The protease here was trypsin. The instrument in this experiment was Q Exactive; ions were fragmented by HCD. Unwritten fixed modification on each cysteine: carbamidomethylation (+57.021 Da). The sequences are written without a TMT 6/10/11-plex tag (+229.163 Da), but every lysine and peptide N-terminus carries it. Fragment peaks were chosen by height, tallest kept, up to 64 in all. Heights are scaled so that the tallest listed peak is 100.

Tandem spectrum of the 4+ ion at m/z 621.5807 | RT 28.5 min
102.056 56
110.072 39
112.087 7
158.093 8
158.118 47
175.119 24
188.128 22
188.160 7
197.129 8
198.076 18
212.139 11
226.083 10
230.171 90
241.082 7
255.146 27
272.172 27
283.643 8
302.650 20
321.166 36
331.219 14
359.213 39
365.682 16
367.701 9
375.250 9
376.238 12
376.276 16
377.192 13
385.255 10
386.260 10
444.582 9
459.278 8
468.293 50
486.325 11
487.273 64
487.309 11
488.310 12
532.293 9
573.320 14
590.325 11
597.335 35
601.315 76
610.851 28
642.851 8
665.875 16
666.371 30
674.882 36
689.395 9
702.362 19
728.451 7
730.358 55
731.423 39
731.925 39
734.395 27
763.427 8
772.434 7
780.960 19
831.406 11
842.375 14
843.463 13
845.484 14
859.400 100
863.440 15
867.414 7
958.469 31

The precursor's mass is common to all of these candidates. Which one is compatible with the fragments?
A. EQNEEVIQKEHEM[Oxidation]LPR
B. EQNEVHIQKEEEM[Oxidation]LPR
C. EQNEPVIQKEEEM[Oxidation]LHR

Candidate A. How many b and y ions does each candidate match? 13 for A, 8 for B and 5 for C.

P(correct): 99%
Ion assignments: 102.06 = imm(E), 110.07 = imm(H), 112.09 = imm(R-NH3), 158.09 = y1-NH3, 175.12 = y1, 230.17 = intact tag, 255.15 = y2-NH3, 272.17 = y2, 331.22 = a1, 359.21 = b1, 385.26 = y3, 459.28 = a2, 468.29 = y4-CH4SO, 487.27 = b2, 532.29 = y4, 573.32 = a3, 597.34 = y5-CH4SO, 601.32 = b3, 610.85 = y8-CH4SO++, 642.85 = y8++, 702.36 = a4, 728.45 = IQKE internal, 730.36 = b4, 731.42 = y10-CH4SO++, 731.93 = y10-CH4SO++ iso1, 734.40 = y6-CH4SO, 763.43 = y10++, 831.41 = a5, 842.38 = b5-NH3, 843.46 = b10++, 859.40 = b5, 863.44 = y7-CH4SO, 958.47 = b6